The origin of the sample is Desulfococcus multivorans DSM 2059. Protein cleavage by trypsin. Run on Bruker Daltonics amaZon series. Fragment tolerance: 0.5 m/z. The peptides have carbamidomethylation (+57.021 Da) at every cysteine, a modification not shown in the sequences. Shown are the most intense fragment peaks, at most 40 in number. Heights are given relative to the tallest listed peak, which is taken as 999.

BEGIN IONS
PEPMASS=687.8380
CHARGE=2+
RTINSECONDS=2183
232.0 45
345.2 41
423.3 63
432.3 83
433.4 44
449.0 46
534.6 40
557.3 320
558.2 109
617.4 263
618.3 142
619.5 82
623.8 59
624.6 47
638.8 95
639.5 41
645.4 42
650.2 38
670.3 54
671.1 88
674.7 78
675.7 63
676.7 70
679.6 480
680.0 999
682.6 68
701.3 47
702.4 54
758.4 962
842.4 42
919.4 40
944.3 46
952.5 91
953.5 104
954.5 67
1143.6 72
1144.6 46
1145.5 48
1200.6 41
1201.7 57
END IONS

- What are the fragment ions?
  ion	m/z
y2+	232.0
y3+	345.2
y4+	432.3
y7+	701.3
y8+	758.4
y10+	952.5
b3+	423.3
b5+	617.4
b8+	842.4
b11+	1143.6
b12+	1200.6
b5+ isotope	618.3
b11+ isotope	1144.6

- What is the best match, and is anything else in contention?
  VYCGHGPATSIGR (high, 99%)